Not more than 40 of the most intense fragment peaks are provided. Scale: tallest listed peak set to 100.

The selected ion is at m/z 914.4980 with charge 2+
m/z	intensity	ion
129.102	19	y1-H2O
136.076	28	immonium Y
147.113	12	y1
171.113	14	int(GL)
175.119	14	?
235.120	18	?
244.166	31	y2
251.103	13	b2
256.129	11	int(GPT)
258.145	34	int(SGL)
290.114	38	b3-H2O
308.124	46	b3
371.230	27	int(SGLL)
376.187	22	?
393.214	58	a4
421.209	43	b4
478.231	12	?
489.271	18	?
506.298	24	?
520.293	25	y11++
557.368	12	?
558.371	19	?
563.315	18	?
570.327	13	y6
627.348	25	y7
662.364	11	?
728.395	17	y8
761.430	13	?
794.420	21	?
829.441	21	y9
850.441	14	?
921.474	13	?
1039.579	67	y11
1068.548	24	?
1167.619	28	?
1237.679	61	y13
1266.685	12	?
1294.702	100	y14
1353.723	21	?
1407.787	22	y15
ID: YSGLLGPTPLTTGPAGTPK
How sure: confident
Modifications: none | Precursor mass error: +2.0 ppm | Matched intensity: 70% | Backbone bonds with an ion: 12 of 18 | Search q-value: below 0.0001 | Organism: Ectocarpus siliculosus | Observed mass: 1826.981 Da | Order not shown by the fragments: Y1-S2, P7-T8, P9-L10, P14-T17

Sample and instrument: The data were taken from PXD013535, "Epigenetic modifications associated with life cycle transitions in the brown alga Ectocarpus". Source organism: Ectocarpus siliculosus. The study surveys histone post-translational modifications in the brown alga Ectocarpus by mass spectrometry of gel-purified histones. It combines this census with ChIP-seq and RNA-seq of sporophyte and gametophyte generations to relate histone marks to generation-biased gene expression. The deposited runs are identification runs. Sample details: strain: Ec32; material: histones from isolated nuclei; extract: acid-extracted histones, SDS-PAGE gel band, protease digest. For digestion, trypsin was used. Instrument: Q Exactive HF-X, HCD.